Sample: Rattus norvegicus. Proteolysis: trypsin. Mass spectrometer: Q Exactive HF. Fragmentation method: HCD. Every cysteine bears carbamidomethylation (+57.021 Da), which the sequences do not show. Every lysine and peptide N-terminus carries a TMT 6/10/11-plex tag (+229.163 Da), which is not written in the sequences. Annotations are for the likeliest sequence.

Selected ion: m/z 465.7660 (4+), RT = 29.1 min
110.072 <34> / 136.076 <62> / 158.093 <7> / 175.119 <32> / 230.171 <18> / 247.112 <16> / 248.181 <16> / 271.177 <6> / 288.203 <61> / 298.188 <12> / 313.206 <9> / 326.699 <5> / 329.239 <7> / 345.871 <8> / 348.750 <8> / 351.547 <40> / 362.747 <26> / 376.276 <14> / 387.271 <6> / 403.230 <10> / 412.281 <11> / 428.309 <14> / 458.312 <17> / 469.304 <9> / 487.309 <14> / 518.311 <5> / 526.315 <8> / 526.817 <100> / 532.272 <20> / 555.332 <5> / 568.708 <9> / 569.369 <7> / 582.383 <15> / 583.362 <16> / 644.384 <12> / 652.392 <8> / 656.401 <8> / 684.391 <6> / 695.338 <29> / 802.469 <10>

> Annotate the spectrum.
- imm(H), 110.072
- imm(Y), 136.076
- y1-NH3, 158.093
- y1, 175.119
- cleaved tag, 230.171
- y2-NH3, 271.177
- y2, 288.203
- b4^3+, 313.206
- b5^3+, 351.547
- b2^2+, 362.747
- y3, 403.230
- b3^2+, 412.281
- b4^2+, 469.304
- b5^2+, 526.817
- y4, 532.272
- b6^2+, 583.362
- y5, 695.338

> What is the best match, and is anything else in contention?
KHVNDLYEDLR
Posterior probability: 99%